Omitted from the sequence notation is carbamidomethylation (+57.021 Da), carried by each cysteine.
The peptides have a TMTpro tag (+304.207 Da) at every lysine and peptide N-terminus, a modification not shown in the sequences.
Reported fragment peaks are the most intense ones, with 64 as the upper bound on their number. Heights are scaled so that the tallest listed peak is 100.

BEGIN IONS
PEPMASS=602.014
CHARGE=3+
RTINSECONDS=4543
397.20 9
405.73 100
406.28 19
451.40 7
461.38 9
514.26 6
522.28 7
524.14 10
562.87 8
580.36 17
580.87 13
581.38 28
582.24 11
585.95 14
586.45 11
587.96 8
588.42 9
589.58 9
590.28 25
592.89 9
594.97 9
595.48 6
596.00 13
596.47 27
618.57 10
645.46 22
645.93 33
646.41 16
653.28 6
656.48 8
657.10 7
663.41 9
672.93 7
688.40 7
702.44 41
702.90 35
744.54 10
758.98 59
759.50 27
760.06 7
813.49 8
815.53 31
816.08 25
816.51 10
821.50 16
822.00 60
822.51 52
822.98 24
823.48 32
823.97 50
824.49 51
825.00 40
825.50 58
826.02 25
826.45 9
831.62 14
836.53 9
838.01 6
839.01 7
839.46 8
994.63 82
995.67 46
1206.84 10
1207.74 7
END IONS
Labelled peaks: {"514.26": "y4", "645.46": "y5", "744.54": "y6", "831.62": "y7", "994.63": "y8", "1206.84": "y10", "461.38": "b1", "405.73": "b4^2", "645.93": "b8^2", "702.44": "b9^2", "758.98": "b10^2", "815.53": "b11^2", "581.38": "b2-NH3", "580.36": "b7^2 or b2-H2O", "582.24": "b2-NH3 iso1", "995.67": "y8 iso1", "1207.74": "y10 iso1"}
Peptide: RHPDYSVMLLLR, probability 99%
Formula: C75[13C]7H135N21[15N]2O20S; Calculated mass: 1803.0150 Da; Explained intensity: 38%; Cleavages seen: 10 of 11

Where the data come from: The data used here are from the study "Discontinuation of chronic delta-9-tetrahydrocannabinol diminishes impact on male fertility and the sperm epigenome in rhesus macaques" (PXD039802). The biological material was derived from Macaca mulatta. Experimental condition: run type: fraction series; material: seminal fluid; mixed conditions: pre-THC, moderate THC, heavy THC and post-discontinuation samples plus pooled reference. The digest was prepared with trypsin. Tandem mass spectra were obtained on Orbitrap Fusion. Fragments were measured at unit resolution, so match them within 0.5 m/z.